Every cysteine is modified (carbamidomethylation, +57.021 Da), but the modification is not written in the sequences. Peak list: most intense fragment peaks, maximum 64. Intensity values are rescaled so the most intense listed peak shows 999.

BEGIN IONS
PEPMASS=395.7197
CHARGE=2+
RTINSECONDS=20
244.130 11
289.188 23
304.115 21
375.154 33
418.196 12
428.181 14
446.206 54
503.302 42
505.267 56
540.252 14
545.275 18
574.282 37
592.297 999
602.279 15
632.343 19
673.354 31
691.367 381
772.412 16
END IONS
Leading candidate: VVSTDAAK
Confidence: firm, 99%
Competing matches: -
Modifications: none
Formula: C33H59N9O13
Monoisotopic mass: 789.4232 Da
Precursor mass error: +2.0 ppm
Explained intensity: 89%
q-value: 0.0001
Matched peaks: 244.130 is y5-H2O^2+, 289.188 is y3, 304.115 is internal STD, 375.154 is internal STDA, 505.267 is y5, 574.282 is y6-H2O, 592.297 is y6, 673.354 is y7-H2O, 691.367 is y7

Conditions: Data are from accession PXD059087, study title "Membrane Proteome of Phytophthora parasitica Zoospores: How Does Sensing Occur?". The sample derives from Phytophthora nicotianae. Recorded for this sample: material: zoospore flagella membrane fraction; time: zoospore stage; medium: V8 liquid medium, then 2% water agar for 7 days, zoospores released in water; extract: membrane-enriched (Mem-PER), SDS-PAGE gel band in-gel tryptic digest. The enzyme used for digestion was trypsin. Instrument for these spectra: timsTOF Pro.